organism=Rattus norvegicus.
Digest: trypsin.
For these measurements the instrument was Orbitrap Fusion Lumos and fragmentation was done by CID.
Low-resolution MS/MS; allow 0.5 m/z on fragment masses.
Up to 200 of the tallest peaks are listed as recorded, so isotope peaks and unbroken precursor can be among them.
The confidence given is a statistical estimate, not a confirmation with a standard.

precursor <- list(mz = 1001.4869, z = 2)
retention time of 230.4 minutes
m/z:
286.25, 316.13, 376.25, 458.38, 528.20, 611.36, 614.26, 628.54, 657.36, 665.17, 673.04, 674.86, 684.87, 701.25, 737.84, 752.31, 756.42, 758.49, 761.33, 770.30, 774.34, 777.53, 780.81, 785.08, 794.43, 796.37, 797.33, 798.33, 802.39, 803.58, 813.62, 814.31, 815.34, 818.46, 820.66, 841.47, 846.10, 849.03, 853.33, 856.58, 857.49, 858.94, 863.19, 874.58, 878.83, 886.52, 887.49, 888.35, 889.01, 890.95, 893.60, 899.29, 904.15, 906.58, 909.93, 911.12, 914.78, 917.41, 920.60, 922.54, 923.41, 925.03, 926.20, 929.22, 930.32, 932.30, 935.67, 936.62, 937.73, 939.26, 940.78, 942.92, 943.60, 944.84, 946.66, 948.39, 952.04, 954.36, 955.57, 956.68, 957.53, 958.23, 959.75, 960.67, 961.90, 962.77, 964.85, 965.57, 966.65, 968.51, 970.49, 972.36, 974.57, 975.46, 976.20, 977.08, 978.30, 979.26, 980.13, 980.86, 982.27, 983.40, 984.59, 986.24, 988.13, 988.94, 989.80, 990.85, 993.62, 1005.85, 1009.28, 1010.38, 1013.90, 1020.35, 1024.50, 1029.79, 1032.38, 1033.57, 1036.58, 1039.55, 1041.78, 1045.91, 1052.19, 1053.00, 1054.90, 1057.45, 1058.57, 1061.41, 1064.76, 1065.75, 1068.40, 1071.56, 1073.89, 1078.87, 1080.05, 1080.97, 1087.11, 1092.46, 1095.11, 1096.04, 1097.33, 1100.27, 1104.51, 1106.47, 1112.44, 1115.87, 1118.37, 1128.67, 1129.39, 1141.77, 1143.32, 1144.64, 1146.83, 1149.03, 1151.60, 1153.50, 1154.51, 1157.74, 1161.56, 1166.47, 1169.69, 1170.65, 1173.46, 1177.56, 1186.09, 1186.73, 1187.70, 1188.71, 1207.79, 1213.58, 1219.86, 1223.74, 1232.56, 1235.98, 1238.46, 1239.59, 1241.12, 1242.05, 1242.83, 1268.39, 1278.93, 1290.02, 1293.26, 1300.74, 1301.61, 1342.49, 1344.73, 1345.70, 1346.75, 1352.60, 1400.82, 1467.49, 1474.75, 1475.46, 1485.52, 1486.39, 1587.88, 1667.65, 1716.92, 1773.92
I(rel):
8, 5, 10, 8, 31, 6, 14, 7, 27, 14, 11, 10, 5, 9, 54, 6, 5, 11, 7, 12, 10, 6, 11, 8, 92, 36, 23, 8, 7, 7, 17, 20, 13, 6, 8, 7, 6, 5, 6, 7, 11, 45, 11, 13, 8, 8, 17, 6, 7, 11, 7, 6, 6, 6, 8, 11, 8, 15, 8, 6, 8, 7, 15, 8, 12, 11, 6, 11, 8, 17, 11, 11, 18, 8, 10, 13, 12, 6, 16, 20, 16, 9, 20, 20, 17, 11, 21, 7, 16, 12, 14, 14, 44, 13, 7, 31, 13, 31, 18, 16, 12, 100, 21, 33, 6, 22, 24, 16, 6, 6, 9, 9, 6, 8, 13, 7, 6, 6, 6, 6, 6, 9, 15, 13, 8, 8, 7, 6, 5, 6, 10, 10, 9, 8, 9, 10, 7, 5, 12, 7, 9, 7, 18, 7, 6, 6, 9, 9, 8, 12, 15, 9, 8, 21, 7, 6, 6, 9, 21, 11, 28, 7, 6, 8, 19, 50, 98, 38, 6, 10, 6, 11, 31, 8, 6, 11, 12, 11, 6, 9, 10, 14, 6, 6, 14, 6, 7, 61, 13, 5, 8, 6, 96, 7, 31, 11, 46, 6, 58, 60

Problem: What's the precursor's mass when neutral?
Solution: 2000.959 Da = 2 × (m/z − 1.00728).

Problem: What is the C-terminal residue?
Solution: L/I, that is, leucine or isoleucine.

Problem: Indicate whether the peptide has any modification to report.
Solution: Yes, as follows: a TMT 6/10/11-plex tag on the N-terminus.

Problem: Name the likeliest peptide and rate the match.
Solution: {"[+229.1629]-LDDQSEDEALELEGPL": 0.99}

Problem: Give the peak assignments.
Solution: y(3) 286.25; y(5) 528.20; y(6) 657.36; y(8) 841.47; y(9) 970.49; y(12) 1301.61; b(2) 458.38; b(4) 701.25; b(6) 917.41; b(7) 1032.38; b(8) 1161.56; b(9) 1232.56; b(10) 1345.70; b(11) 1474.75; b(12) 1587.88; b(13) 1716.92; b(14) 1773.92; b(8)-NH3 1144.64; y(7) or b(5)-H2O 770.30; b(10) iso1 1346.75

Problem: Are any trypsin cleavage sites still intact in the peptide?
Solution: There are none.

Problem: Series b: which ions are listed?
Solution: b2, b4, b6, b7, b8, b9, b10, b11, b12, b13 and b14.

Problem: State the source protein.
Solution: FERM domain containing kindlin 2 (Fermt2, A0A8I6G699), residues 391 to 406.

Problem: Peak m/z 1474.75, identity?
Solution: m/z 1474.75 is assigned as b(11), that is, the first 11 residues (LDDQSEDEALE), charge 1+.